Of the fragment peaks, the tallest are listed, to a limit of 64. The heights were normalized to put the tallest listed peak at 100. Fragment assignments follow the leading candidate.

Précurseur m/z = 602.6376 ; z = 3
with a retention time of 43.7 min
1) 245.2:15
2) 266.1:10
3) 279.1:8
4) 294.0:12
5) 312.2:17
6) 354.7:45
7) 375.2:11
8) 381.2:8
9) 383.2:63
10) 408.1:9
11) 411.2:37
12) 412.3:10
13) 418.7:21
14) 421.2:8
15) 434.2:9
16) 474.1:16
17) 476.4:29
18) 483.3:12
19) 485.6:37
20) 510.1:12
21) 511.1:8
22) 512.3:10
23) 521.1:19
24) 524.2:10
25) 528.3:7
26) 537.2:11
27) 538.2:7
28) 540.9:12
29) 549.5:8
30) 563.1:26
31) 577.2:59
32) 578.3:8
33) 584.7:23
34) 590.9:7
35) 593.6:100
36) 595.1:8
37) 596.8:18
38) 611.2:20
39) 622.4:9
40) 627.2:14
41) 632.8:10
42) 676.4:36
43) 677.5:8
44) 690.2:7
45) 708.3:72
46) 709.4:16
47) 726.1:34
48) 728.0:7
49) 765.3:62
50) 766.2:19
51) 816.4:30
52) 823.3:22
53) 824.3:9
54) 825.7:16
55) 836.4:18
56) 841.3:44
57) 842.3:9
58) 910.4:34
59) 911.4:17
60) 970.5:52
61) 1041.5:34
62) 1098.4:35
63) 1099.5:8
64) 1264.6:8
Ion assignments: [(312.2, "y2"), (411.2, "y3"), (524.2, "y4"), (611.2, "y5"), (354.7, "y6(2+)"), (765.3, "y7"), (383.2, "y7(2+)"), (836.4, "y8"), (418.7, "y8(2+)"), (483.3, "y9(2+)"), (622.4, "y11(2+)"), (434.2, "b1"), (563.1, "b2"), (726.1, "b3"), (841.3, "b4"), (421.2, "b4(2+)"), (970.5, "b5"), (1041.5, "b6"), (521.1, "b6(2+)"), (1098.4, "b7"), (816.4, "b12(2+)"), (474.1, "y9-18(2+)"), (823.3, "b4-18"), (512.3, "b6-18(2+)"), (1264.6, "b9-18"), (632.8, "b9-18(2+)"), (540.9, "y10(2+) or b7-18(2+)"), (708.3, "y6 or b3-18"), (596.8, "prec-18(3+)"), (412.3, "y3+i"), (766.2, "y7+i"), (842.3, "b4+i"), (1099.5, "b7+i")]
Assignment: [TMTpro]-Q[Deamidated]EYDEAGPSIVHR [0.99]
Chemical formula: C72[13C]7H121N19[15N]2O27; Theoretical neutral mass: 1804.8916 Da; Matched intensity: 59%; Bonds covered: 12 of 12; Measured neutral mass: 1804.891 Da; Residues whose order the peaks leave open: none

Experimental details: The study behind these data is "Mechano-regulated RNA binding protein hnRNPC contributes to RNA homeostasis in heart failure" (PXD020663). Source organism: Homo sapiens. The peptides come from proteins digested with trypsin. Recorded with CID fragmentation (instrument: Orbitrap Fusion Lumos). Fragment tolerance: 0.5 m/z.